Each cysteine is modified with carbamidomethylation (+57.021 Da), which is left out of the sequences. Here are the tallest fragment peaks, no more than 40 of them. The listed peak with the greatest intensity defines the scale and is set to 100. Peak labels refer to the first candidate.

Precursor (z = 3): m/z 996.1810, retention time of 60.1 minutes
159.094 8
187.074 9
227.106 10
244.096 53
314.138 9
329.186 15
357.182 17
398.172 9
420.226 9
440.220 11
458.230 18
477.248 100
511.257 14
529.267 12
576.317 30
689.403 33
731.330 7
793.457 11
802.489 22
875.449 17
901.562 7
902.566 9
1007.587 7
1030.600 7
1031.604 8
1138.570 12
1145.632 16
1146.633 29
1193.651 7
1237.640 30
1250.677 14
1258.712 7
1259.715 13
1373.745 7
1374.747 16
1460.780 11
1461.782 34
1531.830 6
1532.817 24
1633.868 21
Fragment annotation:
793.457: y7
1007.587: y9 +TI
1193.651: y11 +GE
1250.677: y12 +G
875.449: y16^2
1138.570: b10
1237.640: b11 +V
159.094: imm. W
Suggested sequence: VMQELTEHGLVPESWGGETIFVEISAK
Estimated confidence: 60%
Observed mass: 2985.521 Da
Further peaks fit a co-eluting peptide: DAGLTASDIDEVILVGGSTR (2+, m/z 995.02): b2 187.074, b3 244.096, b4 357.182, y4 420.226, b5 458.230, y5 477.248, b6 529.267, y6 576.317, y7 689.403, b8 731.330, y8 802.489, y9 901.562, y10 1030.600, y11 1145.632, y12 1258.712, y13 1373.745, y14 1460.780

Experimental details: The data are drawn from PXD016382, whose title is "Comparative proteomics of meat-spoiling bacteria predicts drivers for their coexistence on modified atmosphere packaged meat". Sample details: material: bacterial cells; medium: meat simulation medium; time: exponential growth phase. Protein digestion was performed with trypsin. The instrument in this experiment was Q Exactive HF-X; ions were fragmented by HCD.